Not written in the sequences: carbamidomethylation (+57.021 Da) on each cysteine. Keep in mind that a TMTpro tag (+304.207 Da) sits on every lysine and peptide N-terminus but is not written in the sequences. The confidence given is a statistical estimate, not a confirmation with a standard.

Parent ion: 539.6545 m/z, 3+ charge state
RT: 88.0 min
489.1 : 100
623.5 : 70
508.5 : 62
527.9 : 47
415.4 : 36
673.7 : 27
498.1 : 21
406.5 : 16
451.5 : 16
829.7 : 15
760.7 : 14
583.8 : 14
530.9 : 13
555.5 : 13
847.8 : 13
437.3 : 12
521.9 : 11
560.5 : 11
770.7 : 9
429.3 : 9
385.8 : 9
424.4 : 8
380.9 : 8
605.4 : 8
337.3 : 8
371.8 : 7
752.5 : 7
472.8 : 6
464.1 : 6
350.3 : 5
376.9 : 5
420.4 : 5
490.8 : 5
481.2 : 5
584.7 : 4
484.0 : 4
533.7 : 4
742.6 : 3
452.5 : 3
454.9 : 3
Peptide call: AIALSSFDGK (99%)
PTMs: only the fixed ones | Formula: C61[13C]14H123N13[15N]4O21 | Monoisotopic mass: 1615.9431 Da | Precursor mass error: -0.9 ppm | Bonds covered: 7 of 9 | From protein: Tubby-related protein 1 (Tulp1, Q9Z273) | Residues: 530-539 | Species: Mus musculus | Neutral mass: 1615.942 Da | Order taken from the database: A1-A3
Peak identities:
489.1 b7-H2O 2+
623.5 y3
508.5 y2
415.4 b6-H2O 2+
673.7 b4
498.1 b7 2+
451.5 y1
829.7 b6-H2O
760.7 b5
555.5 b8 2+
847.8 b6
560.5 b3
770.7 y4
429.3 y5 2+
385.8 y4 2+
424.4 b6 2+
380.9 b5 2+
452.5 y1 iso1

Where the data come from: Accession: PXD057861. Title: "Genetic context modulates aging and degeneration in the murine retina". organism=Mus musculus. Experimental condition: material: retina; mixed conditions: nine mouse strains at 4, 12 and 18 months, both sexes, plus pooled carrier channel. Enzyme: trypsin. Precursors were fragmented using CID; instrument: Orbitrap Eclipse. Fragment m/z values are accurate only to about 0.5.